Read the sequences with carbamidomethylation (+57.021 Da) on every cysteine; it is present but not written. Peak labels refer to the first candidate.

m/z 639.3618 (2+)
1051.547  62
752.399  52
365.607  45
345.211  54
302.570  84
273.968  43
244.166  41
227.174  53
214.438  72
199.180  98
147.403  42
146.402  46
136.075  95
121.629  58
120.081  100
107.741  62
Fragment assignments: {"244.166": "y2 +PK", "345.211": "y3 +T", "752.399": "y6 +YMI", "1051.547": "y9 +GIE", "227.174": "b2 +LL", "199.180": "a2", "136.075": "immonium Y"}
Best candidate: LLGIEYMITPK - probable, 90%
Molecular formula: C60H100N12O16S; Bond coverage: 4 of 10; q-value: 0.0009; Protein: DUF1264 domain-containing protein (ASPBRDRAFT_190645, A0A1L9V0H0); Position in protein: 83-93; Neutral mass: 1276.709 Da; Order not fixed by the main ion series: G3-E5, Y6-I8, P10-K11

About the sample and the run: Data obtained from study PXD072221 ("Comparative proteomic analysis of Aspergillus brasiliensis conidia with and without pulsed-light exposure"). Sample origin: Aspergillus brasiliensis CBS 101740. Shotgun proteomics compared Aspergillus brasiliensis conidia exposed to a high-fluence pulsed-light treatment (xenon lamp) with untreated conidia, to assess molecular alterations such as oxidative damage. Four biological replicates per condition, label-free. Conditions of this sample: strain: CBS 101740; material: conidia; treatment: pulsed light; dose: 1.24 J/cm2. Digestion of the proteins employed trypsin. Instrument for these spectra: Q Exactive HF.